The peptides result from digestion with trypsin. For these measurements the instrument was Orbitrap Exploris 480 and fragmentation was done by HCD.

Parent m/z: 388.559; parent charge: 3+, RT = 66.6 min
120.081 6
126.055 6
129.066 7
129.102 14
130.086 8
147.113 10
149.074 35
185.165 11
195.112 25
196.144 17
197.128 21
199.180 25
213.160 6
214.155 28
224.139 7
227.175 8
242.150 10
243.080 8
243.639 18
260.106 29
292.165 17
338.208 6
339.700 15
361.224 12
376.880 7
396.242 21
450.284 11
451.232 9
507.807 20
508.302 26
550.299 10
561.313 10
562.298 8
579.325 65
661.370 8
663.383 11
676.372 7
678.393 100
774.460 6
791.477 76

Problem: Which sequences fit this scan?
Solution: MQILVERFK (99%)

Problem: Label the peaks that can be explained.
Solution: 120.08: immonium F, 129.10: y(1)-H2O+, 130.09: y(1)-NH3+, 147.11: y(1)+, 185.17: internal-LV-CO, 199.18: internal-IL-CO, 213.16: internal-LV, 214.16: internal-QI-CO, 227.18: internal-IL, 242.15: internal-QI, 243.08: b(2)-NH3+, 260.11: b(2)+, 339.70: y(5)++, 396.24: y(6)++, 450.28: y(3)+, 507.81: y(8)-H2O++, 508.30: y(8)-NH3++, 561.31: y(4)-H2O+, 562.30: y(4)-NH3+, 579.33: y(4)+, 661.37: y(5)-NH3+, 678.39: y(5)+, 791.48: y(6)+

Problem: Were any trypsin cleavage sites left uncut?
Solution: Missed after R7; count 1.